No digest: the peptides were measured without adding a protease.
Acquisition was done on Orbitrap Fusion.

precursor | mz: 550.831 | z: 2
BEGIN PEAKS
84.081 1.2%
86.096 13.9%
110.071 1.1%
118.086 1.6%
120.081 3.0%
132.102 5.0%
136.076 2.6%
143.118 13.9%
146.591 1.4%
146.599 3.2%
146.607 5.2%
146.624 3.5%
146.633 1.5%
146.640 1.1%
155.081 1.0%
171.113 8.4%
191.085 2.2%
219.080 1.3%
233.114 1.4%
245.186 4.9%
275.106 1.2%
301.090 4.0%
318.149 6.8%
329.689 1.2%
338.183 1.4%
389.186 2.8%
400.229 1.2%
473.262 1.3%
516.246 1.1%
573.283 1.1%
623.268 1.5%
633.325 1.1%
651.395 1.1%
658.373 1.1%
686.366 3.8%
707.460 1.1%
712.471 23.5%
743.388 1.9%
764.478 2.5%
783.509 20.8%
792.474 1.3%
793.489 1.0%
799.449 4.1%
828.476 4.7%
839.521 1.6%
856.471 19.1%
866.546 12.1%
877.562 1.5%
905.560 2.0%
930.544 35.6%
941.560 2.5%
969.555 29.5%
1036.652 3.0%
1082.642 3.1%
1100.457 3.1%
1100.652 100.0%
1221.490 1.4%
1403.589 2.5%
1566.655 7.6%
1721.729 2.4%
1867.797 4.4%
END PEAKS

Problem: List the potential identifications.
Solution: AVM[Oxidation]APRTLLL (prob. 99%)

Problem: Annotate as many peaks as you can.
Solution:
y(1): 132.102
y(2): 245.186
y(6): 712.471
y(7): 783.509
y(8): 930.544
b(2): 171.113
b(3): 318.149
b(4): 389.186
b(7): 743.388
b(8): 856.471
b(9): 969.555
y(8)-CH4SO: 866.546
b(8)-CH4SO: 792.474
b(9)-CH4SO: 905.560
a(2): 143.118
a(8): 828.476
a(9): 941.560
precursor: 1100.652
int(M[Oxidation]A-CO): 191.085
int(M[Oxidation]A): 219.080
immonium L/I: 86.096

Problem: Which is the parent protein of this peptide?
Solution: HLA class I histocompatibility antigen, A alpha chain (HLA-A, P04439), residues 2 to 11.

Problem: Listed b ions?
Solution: b2, b3, b4, b7, b8 and b9.

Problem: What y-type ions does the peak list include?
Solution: y1, y2, y6, y7 and y8.